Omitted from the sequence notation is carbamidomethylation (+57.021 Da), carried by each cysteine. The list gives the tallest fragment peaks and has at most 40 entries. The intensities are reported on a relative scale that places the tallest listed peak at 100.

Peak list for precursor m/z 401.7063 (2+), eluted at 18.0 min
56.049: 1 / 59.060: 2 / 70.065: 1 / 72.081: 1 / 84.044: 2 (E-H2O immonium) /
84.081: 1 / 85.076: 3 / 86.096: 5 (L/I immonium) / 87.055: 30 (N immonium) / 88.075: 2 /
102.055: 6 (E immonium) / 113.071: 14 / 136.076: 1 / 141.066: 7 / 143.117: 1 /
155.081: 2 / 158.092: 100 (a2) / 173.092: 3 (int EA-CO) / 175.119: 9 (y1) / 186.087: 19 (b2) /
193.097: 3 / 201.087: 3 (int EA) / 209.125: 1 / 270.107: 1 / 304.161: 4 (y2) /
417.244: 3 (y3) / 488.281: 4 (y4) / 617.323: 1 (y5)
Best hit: ANEALER
Certainty: confident
Close rivals: none close
Modifications: none
Molecular formula: C32H55N11O13
Calculated monoisotopic mass: 801.3981 Da
Termini: one end was not made by the enzyme

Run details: For digestion, trypsin was used. Fragmentation used: HCD.